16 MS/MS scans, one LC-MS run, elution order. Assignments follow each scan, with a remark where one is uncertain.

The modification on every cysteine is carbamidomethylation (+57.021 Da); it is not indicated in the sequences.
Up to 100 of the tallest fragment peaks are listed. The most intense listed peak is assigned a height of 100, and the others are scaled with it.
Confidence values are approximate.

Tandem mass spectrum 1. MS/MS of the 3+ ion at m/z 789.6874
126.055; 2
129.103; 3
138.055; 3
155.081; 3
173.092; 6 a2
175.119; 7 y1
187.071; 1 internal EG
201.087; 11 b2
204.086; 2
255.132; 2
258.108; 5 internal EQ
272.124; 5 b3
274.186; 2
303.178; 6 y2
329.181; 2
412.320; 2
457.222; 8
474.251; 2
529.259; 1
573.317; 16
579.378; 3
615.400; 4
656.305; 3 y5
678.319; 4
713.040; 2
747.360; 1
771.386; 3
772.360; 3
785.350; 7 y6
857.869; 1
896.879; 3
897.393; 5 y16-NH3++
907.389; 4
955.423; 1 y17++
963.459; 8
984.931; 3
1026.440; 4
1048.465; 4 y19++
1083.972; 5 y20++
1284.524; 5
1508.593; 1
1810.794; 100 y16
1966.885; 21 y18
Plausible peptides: {"AEAEGVPSGERPTGEDESHEQR": "90%"}

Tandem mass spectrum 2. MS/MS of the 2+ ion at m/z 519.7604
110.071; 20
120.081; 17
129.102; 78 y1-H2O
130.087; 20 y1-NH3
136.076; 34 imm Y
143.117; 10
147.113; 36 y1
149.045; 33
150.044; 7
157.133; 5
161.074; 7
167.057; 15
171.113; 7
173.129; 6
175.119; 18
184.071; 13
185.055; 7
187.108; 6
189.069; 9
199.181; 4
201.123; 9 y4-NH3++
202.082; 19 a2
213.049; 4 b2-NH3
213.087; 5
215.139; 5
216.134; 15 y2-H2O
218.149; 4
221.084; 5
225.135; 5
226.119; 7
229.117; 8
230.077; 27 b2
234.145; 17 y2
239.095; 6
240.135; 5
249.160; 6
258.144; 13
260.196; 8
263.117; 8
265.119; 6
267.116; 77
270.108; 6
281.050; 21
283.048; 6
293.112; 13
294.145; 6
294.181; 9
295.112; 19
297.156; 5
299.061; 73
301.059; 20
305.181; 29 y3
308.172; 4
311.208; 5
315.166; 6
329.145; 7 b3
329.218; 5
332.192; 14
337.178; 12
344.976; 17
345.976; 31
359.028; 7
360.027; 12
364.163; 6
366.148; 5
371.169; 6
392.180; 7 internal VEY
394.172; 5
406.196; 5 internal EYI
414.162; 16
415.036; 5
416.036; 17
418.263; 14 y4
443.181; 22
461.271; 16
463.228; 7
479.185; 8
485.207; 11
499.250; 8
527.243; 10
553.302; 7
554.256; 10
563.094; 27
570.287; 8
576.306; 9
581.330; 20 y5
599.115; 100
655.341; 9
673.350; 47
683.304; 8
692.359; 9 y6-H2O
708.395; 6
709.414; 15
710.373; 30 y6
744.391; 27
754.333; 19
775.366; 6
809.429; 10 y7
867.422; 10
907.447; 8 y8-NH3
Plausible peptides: {"NDVEYIASK": "99%"}

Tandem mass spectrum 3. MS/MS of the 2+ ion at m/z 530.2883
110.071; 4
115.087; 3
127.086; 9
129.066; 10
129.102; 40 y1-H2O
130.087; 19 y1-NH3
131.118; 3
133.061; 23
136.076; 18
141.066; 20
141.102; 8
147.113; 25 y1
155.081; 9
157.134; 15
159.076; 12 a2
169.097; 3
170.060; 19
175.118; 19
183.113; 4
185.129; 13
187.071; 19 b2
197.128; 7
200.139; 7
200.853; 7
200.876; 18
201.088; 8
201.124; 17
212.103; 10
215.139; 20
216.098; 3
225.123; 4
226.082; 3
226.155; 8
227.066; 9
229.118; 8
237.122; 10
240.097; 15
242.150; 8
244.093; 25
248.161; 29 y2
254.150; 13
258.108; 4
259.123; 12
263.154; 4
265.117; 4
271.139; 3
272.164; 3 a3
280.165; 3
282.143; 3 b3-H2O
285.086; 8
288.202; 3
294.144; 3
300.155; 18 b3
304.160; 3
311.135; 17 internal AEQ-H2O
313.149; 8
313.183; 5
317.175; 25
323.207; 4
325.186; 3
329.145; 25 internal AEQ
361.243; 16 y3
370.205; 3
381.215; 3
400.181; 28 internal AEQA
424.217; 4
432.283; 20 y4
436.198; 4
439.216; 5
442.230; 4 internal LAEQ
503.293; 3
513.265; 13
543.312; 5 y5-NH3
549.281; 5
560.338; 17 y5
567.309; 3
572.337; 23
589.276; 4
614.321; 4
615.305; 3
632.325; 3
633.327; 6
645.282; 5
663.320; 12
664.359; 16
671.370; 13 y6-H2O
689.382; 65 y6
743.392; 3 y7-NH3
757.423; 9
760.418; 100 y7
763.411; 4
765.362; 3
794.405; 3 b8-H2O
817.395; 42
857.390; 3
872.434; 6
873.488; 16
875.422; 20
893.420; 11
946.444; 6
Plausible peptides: {"ADLAEQAITK": "99%"}

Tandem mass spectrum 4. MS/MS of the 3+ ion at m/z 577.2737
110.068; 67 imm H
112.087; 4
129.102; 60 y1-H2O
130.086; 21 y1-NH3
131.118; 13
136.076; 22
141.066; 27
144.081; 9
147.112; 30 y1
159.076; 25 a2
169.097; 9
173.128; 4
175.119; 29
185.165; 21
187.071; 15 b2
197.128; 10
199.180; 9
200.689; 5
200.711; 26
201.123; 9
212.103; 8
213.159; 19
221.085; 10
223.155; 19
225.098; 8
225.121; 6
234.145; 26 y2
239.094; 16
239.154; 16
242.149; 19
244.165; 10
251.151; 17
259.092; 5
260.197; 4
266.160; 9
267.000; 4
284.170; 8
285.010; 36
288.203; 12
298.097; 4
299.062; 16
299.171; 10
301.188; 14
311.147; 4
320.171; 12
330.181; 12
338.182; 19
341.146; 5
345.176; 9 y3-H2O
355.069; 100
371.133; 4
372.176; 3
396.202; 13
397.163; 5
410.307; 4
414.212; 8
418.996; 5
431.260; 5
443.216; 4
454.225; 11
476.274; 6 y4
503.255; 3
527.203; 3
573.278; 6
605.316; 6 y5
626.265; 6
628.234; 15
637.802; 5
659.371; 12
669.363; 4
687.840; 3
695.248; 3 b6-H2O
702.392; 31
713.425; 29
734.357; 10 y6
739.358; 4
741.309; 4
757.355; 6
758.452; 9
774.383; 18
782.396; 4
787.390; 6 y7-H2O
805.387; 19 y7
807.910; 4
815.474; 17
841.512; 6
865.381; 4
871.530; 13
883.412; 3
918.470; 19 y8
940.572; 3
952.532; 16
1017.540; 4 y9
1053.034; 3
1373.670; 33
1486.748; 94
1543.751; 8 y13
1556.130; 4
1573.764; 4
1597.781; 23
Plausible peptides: {"GETQCHVLAEELESK": "99%"}

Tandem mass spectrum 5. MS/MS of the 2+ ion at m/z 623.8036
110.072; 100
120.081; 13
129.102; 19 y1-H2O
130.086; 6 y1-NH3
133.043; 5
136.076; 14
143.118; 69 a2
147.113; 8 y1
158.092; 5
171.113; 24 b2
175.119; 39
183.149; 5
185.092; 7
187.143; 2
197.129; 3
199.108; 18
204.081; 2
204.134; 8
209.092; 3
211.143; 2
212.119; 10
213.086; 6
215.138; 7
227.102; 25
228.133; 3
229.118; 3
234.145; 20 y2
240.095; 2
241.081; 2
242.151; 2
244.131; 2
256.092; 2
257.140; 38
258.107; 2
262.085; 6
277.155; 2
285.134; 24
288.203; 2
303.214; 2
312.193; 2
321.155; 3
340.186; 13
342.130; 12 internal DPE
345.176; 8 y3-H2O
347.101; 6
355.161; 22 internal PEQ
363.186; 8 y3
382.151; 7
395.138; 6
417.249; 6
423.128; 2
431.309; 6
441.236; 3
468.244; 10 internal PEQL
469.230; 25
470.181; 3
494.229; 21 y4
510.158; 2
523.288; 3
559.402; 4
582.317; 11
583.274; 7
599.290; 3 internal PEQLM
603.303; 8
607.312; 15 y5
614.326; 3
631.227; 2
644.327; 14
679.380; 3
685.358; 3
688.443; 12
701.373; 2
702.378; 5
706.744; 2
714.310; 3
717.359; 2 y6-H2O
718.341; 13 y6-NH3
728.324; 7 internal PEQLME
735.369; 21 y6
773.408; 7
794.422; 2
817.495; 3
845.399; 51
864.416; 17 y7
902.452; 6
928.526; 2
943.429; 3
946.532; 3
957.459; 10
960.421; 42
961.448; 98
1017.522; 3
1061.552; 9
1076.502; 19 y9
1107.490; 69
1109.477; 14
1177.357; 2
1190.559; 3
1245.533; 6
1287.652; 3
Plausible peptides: {"GIDPEQLMESK": "99%"}
Further peaks fit a co-eluting peptide: HFDCAYIYR (2+), giving y1 175.119, b2 285.134, y4 614.326, b5 631.227, y6 845.399, y7 960.421, y8 1107.490

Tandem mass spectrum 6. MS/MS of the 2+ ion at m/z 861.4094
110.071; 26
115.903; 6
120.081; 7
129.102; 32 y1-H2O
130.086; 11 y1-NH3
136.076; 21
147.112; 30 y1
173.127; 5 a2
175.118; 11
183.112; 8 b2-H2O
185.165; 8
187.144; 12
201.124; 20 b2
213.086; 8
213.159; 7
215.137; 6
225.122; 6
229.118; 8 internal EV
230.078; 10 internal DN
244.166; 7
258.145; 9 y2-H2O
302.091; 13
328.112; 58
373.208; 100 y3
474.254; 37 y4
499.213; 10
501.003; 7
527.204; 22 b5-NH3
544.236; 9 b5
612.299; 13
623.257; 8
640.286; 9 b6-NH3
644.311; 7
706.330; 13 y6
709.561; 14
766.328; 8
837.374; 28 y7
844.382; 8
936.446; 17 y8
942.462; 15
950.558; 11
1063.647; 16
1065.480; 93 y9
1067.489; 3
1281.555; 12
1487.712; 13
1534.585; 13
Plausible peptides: {"LSDNNIEVMTMTPEK": "99%"}

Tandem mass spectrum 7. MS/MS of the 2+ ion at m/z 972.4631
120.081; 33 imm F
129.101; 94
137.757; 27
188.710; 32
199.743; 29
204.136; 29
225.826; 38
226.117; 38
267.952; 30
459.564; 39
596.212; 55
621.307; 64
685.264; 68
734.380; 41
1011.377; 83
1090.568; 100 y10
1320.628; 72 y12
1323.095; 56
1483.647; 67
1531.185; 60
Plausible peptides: {"KFNAYDDGGNFNEVVVR": "60%", "none of these": "40%"}

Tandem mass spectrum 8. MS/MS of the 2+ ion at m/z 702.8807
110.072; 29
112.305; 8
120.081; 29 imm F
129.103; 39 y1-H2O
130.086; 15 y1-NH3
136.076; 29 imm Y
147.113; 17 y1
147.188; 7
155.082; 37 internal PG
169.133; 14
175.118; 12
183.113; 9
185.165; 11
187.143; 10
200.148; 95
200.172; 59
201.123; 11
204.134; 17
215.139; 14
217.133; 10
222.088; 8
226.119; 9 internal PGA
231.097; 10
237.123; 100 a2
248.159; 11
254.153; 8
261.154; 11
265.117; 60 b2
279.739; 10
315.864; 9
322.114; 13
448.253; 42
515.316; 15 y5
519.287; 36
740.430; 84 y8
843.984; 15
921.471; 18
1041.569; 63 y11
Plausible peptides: {"TYVPGFPGAPSAIK": "90%"}

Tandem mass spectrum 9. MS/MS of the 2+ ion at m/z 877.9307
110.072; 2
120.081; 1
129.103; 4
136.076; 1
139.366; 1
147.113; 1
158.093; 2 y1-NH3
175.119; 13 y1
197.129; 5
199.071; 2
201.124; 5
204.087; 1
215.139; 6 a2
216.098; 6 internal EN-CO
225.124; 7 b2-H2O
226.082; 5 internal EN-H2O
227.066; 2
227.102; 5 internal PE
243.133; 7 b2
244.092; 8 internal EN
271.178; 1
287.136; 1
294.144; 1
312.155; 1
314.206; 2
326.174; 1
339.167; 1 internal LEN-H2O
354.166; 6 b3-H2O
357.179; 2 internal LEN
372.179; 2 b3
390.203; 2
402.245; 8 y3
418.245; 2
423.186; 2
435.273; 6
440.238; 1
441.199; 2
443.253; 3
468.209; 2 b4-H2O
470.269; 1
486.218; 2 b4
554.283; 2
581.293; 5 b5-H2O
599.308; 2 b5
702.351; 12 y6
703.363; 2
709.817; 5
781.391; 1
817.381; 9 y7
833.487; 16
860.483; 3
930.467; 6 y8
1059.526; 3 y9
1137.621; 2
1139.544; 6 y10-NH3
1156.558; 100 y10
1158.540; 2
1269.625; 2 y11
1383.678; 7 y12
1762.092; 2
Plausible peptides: {"ELENLPEIDNADLNR": "99%"}

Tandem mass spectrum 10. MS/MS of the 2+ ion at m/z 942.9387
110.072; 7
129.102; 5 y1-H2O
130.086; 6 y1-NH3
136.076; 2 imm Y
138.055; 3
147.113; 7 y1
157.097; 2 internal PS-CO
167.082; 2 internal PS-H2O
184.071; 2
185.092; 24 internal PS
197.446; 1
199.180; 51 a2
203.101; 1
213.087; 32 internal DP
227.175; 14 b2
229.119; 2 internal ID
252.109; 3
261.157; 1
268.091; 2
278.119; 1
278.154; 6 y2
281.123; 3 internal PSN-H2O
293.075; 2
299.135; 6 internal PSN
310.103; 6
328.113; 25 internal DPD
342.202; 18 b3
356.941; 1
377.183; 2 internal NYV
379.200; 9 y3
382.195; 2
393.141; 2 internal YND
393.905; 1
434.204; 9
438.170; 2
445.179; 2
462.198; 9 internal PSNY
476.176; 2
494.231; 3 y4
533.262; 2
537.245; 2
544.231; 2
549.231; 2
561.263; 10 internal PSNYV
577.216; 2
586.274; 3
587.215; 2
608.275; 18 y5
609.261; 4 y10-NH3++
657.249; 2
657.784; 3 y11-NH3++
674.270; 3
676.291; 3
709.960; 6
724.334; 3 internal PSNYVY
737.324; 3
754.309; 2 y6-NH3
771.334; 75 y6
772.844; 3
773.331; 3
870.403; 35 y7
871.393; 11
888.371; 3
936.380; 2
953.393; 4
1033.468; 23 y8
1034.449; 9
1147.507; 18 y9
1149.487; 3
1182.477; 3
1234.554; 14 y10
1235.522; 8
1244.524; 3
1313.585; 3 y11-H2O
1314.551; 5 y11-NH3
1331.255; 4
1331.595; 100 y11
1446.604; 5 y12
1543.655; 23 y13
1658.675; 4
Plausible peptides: {"LIDPDPSNYVYNDTMK": "99%"}

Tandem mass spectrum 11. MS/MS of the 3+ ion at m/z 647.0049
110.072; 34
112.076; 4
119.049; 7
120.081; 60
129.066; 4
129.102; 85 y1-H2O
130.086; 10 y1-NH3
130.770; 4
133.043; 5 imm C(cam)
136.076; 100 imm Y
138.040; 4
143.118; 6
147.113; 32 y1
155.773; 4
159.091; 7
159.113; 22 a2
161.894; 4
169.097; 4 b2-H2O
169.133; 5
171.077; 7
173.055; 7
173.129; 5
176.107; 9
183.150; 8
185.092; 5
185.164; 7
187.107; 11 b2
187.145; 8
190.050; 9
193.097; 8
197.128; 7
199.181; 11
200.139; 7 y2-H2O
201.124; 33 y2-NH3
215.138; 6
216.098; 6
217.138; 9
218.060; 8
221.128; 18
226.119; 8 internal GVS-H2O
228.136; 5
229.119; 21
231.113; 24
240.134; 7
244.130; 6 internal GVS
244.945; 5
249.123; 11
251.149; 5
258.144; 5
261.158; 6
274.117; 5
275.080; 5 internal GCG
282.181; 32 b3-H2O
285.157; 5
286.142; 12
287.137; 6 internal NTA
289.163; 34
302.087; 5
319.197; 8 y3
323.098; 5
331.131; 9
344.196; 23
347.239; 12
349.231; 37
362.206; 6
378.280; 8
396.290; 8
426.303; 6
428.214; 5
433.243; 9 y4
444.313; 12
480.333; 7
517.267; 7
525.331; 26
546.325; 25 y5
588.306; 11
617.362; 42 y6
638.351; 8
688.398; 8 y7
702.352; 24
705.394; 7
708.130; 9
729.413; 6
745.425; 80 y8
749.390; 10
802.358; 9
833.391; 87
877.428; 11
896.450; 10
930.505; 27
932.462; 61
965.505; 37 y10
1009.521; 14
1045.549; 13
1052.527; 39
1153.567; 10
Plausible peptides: {"VSLLGCGVSTGYGAALNTAK": "99%"}

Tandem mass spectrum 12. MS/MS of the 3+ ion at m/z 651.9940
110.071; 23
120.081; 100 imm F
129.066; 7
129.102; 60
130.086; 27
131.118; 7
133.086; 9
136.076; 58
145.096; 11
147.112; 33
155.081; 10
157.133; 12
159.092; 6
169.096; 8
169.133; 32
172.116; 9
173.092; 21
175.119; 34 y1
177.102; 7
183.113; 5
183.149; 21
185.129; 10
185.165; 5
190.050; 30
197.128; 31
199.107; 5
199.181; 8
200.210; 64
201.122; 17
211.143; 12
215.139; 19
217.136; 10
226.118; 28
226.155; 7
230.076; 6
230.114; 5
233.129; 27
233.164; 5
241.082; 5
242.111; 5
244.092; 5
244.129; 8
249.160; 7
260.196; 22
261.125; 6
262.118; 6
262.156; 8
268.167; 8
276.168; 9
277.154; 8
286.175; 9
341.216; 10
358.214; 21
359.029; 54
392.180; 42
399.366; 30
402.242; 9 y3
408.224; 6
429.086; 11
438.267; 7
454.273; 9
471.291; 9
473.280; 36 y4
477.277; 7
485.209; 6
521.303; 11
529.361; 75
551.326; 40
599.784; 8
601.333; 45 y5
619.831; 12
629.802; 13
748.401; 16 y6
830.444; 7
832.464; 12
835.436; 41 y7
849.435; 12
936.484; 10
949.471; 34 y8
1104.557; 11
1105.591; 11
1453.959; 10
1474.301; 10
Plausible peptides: {"LQDEFTSALNSFQAVQR": "90%"}

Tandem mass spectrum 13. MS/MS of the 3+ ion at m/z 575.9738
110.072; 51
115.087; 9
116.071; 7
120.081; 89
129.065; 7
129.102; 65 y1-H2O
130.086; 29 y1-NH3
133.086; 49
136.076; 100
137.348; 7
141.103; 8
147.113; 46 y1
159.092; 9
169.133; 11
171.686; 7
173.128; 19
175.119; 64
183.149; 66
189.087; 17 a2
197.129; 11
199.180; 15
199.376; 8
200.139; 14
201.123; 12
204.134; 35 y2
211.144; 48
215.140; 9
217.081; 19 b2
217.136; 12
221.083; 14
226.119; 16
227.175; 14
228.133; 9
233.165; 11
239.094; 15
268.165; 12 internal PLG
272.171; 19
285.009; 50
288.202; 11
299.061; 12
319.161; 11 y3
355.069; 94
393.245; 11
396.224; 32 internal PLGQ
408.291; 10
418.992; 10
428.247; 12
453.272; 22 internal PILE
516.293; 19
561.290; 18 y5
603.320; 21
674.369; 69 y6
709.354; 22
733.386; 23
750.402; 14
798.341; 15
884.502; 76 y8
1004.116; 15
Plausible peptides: {"SEMPLGQVPILEIDGK": "90%"}

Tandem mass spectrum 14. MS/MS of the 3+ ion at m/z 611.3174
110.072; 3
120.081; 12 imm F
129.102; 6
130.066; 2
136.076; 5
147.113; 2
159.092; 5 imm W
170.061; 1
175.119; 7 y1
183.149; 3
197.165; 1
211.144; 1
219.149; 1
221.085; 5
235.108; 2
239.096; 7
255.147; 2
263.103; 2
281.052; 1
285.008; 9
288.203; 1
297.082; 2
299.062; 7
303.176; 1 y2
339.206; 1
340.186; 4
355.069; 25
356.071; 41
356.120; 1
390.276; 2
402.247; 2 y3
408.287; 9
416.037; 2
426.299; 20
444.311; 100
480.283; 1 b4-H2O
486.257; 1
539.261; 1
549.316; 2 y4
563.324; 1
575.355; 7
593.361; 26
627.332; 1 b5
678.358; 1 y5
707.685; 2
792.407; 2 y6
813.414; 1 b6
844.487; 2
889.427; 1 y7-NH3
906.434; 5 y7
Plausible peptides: {"[Acetyl]-VDKLEWLNNEFVQR": "90%"}

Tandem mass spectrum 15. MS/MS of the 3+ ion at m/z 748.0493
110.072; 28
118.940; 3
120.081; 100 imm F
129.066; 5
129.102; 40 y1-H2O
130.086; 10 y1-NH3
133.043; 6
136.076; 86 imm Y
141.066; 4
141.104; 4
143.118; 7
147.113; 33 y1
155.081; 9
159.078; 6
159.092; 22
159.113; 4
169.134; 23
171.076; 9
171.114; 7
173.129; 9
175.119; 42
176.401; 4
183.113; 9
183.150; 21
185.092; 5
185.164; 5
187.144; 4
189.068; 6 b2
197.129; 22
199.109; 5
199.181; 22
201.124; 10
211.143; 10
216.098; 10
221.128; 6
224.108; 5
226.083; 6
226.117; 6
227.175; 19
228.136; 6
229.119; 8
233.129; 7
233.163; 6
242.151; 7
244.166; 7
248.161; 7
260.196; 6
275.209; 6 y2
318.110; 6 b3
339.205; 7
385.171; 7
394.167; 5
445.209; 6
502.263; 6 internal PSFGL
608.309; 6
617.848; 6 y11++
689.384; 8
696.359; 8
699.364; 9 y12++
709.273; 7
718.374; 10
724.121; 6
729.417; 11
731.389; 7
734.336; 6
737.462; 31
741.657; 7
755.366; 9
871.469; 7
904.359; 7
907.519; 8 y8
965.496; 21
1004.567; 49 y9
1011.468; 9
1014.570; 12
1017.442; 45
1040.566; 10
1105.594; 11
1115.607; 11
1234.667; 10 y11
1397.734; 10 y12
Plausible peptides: {"MGEDILSVYETPSFGLLDKK": "90%"}

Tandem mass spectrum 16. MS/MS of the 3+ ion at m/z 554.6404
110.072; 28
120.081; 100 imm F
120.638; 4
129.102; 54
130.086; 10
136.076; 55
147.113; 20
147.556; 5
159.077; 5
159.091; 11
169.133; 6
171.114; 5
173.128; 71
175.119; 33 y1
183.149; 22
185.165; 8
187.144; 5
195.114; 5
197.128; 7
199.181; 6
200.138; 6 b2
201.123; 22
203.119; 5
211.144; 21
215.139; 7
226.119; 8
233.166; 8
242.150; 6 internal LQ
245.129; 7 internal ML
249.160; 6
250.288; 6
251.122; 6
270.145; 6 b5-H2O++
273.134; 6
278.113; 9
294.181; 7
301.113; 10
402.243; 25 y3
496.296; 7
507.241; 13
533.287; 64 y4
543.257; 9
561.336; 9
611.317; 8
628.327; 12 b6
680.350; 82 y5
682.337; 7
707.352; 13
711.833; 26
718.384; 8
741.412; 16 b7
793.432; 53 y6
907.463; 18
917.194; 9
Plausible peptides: {"AKLDEALQLFMLNR": "99%"}

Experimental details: This one is from Apis mellifera. Proteins were proteolysed with trypsin. Mass spectrometer: Q Exactive.